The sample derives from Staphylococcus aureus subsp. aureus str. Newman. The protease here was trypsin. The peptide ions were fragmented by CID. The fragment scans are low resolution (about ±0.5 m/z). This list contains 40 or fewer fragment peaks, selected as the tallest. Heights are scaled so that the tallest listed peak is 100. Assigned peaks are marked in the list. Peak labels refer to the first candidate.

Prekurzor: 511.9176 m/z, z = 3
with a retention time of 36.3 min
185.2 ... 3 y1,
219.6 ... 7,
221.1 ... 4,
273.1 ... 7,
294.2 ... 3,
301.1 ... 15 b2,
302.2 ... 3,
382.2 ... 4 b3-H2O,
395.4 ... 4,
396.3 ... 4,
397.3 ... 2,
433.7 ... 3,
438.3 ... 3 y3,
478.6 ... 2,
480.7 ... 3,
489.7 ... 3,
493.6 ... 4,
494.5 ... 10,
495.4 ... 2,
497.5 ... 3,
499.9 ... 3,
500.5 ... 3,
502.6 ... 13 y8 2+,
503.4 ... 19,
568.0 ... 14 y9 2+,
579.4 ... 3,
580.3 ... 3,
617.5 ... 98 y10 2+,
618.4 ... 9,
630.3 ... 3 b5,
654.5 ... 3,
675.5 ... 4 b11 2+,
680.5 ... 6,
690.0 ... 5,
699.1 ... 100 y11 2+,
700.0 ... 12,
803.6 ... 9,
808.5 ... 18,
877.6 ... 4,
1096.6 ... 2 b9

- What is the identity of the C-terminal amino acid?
  Arginine (R)

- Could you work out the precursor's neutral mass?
  1532.731 Da, from (m/z − 1.00728) × 3.

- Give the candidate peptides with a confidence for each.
  #1 HYVMVSTYDSR[Label:13C(6)15N(4)]R[Label:13C(6)15N(4)], probability 0.99

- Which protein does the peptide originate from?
  Uncharacterized protein (NWMN_2048, A0A0H3KI18), residues 107 to 118.